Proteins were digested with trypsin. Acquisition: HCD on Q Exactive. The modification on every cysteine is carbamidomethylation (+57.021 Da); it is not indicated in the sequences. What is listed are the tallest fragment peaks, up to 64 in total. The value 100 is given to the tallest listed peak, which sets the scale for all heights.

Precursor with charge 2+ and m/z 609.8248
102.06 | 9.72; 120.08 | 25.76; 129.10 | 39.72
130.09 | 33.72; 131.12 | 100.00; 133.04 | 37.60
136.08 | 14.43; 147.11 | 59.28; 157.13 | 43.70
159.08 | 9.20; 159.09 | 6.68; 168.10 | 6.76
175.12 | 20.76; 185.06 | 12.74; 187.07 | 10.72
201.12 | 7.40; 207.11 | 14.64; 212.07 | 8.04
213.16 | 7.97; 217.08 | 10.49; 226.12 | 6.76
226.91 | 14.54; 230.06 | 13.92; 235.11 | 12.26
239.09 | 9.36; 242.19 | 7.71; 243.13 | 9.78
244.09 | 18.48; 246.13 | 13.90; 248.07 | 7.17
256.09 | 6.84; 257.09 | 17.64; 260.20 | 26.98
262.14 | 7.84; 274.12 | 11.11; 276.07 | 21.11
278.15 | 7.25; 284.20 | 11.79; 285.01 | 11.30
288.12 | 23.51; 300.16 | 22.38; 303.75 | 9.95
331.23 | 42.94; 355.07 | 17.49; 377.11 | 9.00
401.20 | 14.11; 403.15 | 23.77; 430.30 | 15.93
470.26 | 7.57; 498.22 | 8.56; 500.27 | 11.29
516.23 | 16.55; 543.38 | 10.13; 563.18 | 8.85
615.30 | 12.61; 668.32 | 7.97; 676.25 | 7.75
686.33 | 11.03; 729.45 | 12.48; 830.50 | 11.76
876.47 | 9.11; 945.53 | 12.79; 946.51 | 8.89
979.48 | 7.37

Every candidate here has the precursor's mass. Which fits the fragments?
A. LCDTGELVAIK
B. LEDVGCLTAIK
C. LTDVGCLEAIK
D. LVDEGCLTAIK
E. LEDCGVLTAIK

Option A: LCDTGELVAIK.

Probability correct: 0.99
Explained peaks: 102.06 [imm E], 129.10 [y1-18], 130.09 [y1-17], 133.04 [imm C(cam)], 147.11 [y1], 242.19 [y2-18], 246.13 [a2], 260.20 [y2], 274.12 [b2], 284.20 [internal LVA], 288.12 [internal TGE], 300.16 [internal GEL], 331.23 [y3], 377.11 [internal CDT], 401.20 [internal TGEL], 403.15 [internal DTGE], 430.30 [y4], 543.38 [y5], 676.25 [b6], 729.45 [y7], 830.50 [y8], 945.53 [y9]